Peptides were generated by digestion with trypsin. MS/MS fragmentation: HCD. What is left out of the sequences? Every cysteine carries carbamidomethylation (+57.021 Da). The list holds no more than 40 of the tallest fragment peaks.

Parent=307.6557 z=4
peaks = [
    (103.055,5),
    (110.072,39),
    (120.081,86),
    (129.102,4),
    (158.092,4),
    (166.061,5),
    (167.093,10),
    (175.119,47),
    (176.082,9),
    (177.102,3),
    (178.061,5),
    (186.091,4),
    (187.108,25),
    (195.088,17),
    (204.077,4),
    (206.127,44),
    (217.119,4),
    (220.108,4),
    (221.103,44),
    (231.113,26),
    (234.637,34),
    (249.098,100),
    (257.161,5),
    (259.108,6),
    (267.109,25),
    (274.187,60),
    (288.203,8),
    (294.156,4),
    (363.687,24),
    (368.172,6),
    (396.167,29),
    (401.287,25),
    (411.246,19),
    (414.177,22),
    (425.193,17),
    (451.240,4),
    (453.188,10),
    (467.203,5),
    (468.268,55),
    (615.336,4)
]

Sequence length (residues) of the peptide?
It contains 10 residues.

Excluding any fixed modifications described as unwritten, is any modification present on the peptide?
No.

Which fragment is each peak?
- y1 +R, 175.119
- y2 +V, 274.187
- y3 +H, 411.246
- y3^2, 206.127
- y4 +G, 468.268
- y4^2, 234.637
- y5 +F, 615.336
- b2 +EH, 267.109
- b3 +F, 414.177
- y1-NH3, 158.092
- y2-NH3, 257.161
- y4-NH3, 451.240
- y6-NH3^2, 363.687
- b2-H2O, 249.098
- b3-H2O, 396.167
- b4-H2O, 467.203
- GH-CO internal, 167.093
- GH internal, 195.088
- GHV internal, 294.156
- H immonium, 110.072
- F immonium, 120.081

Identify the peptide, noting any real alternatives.
1) EHFAQFGHVR | 99%

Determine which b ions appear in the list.
b2 and b3.

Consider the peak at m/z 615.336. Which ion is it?
The annotation at m/z 615.336 is y5, which stands for the last 5 residues (FGHVR), charge 1+.

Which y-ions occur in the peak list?
y1, y2, y3, y4 and y5.